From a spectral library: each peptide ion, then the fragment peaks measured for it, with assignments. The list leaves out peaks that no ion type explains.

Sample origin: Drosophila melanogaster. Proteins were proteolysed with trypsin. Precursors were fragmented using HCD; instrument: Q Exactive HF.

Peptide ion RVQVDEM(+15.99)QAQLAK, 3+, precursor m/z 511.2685
129.103	390	y1-H2O
130.087	219	y1-NH3
147.113	474	y1
200.104	99	int QA
200.140	80	y2-H2O
201.122	93	y2-NH3
218.150	370	y2
256.177	96	b2
313.187	82	int AQL
331.236	168	y3
356.238	68	a3
384.235	697	b3
441.284	87	y4-H2O
442.264	143	y4-NH3
459.295	191	y4
483.305	311	b4
489.939	121	precursor-CH4SO^3
530.332	496	y5
592.767	70	b10-NH3^2
598.330	999	b5
641.367	306	y6-NH3
658.392	363	y6
699.380	127	a6
727.373	904	b6
1201.580	80	b10
Reliability: 99%

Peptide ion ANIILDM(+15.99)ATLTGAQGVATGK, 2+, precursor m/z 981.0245
147.113	66	y1
169.060	70	b2-NH3
186.089	551	b2
204.135	168	y2
271.177	99	a3
299.171	999	b3
305.184	218	y3
376.218	313	y4
384.262	130	a4
412.255	387	b4
475.291	58	y5
508.313	64	b5-NH3
525.348	67	b5
532.307	218	y6
640.365	70	b6
643.333	139	y7-NH3
660.366	123	y7
731.407	125	y8
788.428	564	y9
841.420	62	b8-NH3
858.443	76	b8
889.474	567	y10
941.492	78	b9-H2O
1002.561	372	y11
1085.584	69	y12-H2O
1103.611	425	y12
1174.646	427	y13
1321.691	217	y14
1372.709	285	y15-CH4SO
1418.687	75	y15-H2O
1436.716	442	y15
1549.794	420	y16
Reliability: 99%

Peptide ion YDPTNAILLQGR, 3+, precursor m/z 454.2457
101.071	26	immonium Q
136.076	255	immonium Y
158.092	41	y1-NH3
171.113	50	int PT-CO
175.119	86	y1
181.098	31	int PT-H2O
186.087	34	int NA
199.108	48	int PT
199.180	89	int IL-CO
227.175	35	int IL
232.140	88	y2
242.150	49	int LQ
251.103	90	a2
279.097	64	b2
295.140	76	int PTN-H2O
313.151	116	int PTN
343.173	64	y3-NH3
360.200	318	y3
384.188	273	int PTNA
428.178	24	int DPTN
456.258	38	y4-NH3
473.284	579	y4
497.271	48	int PTNAI
569.345	25	y5-NH3
573.232	47	b5-H2O
586.368	999	y5
591.238	89	b5
634.280	24	a6
644.268	39	b6-H2O
645.253	64	b6-NH3
662.278	357	b6
699.448	113	y6
758.334	43	b7-NH3
770.491	28	y7
775.367	57	b7
884.535	69	y8
985.567	34	y9
Reliability: 99%

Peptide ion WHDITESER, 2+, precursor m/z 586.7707
86.097	64	immonium L/I
110.072	176	immonium H
159.092	165	immonium W
175.119	139	y1
253.093	70	int HD
296.151	60	a2
324.146	441	b2
391.198	67	y3
439.175	163	b3
493.732	363	y8^2
520.238	66	y4
578.258	515	precursor-NH3^2
621.284	225	y5
734.366	297	y6
832.359	45	y7-NH3
849.398	999	y7
986.456	105	y8
Reliability: 99%